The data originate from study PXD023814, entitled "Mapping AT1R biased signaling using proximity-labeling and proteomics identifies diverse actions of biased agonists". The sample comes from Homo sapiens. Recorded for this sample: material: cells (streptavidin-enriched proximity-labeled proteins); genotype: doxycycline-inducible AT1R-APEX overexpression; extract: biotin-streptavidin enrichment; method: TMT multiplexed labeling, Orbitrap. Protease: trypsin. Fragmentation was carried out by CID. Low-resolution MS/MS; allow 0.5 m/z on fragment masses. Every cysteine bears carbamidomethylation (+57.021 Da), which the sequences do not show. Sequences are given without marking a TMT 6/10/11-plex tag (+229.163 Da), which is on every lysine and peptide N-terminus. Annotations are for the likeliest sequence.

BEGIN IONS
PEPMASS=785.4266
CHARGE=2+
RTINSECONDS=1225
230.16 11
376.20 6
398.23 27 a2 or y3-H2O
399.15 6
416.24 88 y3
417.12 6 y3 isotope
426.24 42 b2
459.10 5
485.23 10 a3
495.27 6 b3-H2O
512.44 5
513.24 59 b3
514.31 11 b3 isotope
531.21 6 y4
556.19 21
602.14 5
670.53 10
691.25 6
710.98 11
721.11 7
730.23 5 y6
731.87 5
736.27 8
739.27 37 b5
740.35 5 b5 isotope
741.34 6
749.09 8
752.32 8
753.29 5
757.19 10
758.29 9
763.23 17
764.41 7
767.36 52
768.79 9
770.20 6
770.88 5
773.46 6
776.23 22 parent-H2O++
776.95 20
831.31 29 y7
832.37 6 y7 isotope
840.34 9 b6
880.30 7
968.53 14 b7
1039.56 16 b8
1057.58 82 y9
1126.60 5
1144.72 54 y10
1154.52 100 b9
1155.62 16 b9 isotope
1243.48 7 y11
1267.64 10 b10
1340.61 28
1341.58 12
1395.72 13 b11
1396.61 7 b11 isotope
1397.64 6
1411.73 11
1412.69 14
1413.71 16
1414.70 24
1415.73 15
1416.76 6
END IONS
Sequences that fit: {"PVSPETQADLQR": "high"}
Modifications: only the fixed ones | Calculated mass: 1568.8361 Da | Cleavages seen: 10 of 11 | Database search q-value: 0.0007 | Species: Homo sapiens